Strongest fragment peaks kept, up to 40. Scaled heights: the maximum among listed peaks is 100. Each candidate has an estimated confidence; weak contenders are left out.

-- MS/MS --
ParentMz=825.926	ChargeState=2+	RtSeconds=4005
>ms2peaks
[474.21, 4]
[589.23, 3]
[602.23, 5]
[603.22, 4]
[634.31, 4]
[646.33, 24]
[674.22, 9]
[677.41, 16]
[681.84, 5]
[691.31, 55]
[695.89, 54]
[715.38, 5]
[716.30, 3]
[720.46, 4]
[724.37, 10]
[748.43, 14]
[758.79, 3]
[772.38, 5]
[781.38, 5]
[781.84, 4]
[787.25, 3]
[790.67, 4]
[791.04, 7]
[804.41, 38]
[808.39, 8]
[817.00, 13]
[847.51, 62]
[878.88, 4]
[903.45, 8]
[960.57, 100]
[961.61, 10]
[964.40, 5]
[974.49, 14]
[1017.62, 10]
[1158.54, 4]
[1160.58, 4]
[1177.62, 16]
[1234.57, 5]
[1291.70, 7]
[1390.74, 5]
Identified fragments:
474.21,y6
634.31,y7
674.22,y8-NH3
677.41,b4
691.31,y8
720.46,a5
748.43,b5
804.41,y9
817.00,parent-H2O 2+
847.51,b6
903.45,y10
960.57,b7
961.61,b7 isotope
974.49,y11
1017.62,b8
1160.58,b9-NH3
1177.62,b9
1234.57,b10
1291.70,b11
1390.74,b12
Interpretation: [+304.2071]-GDTVAVIGC[+57.0215]GGVGNA (very strong)
Modified residues: a TMTpro tag on the N-terminus and carbamidomethylation on C9
Chemical formula: C62[13C]7H116N18[15N]2O24S
Share of listed intensity explained: 71%
Bond coverage: 9 of 14
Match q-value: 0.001
Protein's organism: Streptomyces formicae
Observed mass: 1649.837 Da
Residues the ladder does not order: G1-V4, G13-A15

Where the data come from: The sample derives from Streptomyces formicae. The sample: material: whole-cell biomass; medium: SFM agar; time: 5 days growth. Proteolytic enzyme: trypsin. For these measurements the instrument was Orbitrap Eclipse and fragmentation was done by CID. MS2 resolution: low (0.5 m/z tolerance).